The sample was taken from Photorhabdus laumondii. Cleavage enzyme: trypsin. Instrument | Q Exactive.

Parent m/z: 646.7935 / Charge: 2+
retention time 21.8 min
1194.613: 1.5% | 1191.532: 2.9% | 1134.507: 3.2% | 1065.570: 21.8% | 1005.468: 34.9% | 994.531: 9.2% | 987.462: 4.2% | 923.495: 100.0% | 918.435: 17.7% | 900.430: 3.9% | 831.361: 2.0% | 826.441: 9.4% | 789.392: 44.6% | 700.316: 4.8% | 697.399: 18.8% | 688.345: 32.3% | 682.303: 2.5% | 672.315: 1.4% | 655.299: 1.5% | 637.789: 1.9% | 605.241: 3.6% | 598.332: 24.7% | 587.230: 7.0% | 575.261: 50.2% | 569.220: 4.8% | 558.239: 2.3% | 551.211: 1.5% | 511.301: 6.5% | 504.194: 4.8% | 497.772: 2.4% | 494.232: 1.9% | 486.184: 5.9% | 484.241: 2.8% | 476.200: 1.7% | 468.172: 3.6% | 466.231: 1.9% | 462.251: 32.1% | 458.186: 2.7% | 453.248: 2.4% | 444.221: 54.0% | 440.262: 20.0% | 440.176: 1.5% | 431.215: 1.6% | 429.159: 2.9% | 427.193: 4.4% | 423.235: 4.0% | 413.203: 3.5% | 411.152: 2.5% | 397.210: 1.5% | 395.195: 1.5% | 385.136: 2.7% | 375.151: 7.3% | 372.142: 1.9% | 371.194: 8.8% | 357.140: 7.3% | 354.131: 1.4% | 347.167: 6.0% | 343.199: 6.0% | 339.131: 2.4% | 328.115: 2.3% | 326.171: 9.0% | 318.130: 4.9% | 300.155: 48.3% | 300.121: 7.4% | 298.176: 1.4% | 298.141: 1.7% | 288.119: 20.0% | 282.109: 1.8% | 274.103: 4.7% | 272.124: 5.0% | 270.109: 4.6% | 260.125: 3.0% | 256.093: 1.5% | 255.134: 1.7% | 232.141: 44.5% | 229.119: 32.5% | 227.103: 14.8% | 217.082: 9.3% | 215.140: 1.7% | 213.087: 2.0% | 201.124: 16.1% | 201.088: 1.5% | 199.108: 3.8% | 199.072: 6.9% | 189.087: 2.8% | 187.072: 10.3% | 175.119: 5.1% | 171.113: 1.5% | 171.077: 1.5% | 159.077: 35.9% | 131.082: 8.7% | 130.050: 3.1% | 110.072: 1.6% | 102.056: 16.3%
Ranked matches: {"TGESETIMPDGR": "very high, 99%"}
Modified residues: none; Chemical formula: C51H85N15O22S; Theoretical neutral mass: 1291.5714 Da; Mass error: +0.8 ppm; Bonds covered: 11 of 11; Source protein: N-succinylglutamate 5-semialdehyde dehydrogenase (astD, Q7N2G9); Position in protein: 119-130; Precursor neutral mass: 1291.572 Da
Annotated peaks:
y1: 175.12
y2: 232.14
y3: 347.17
y4: 444.22
y5: 575.26
y6: 688.35
y7: 789.39
y8: 918.44
y9: 1005.47
y10: 1134.51
y11: 1191.53
b2: 159.08
b3: 288.12
b4: 375.15
b5: 504.19
b6: 605.24
y4-NH3: 427.19
y5-NH3: 558.24
y8-H2O: 900.43
y9-H2O: 987.46
y9-H2O++: 494.23
b3-H2O: 270.11
b4-H2O: 357.14
b5-H2O: 486.18
b6-H2O: 587.23
b7-H2O: 700.32
b8-H2O: 831.36
a2: 131.08
a3: 260.13
a5: 476.20
precursor-H2O++: 637.79
int GE: 187.07
int ES-CO: 189.09
int ES-H2O: 199.07
int PD: 213.09
int TI: 215.14
int ES: 217.08
int GES-H2O: 256.09
int GES: 274.10
int SET-H2O: 300.12
int SET: 318.13
int SETI: 431.22
immonium E: 102.06
Likely also present: VEAAPEVSAPPAR (2+), giving b2 229.12, b3 300.16, b4 371.19, y4 440.26, y5 511.30, y6 598.33, y7 697.40, y8 826.44, y9 923.50, y10 994.53, y11 1065.57, y12 1194.61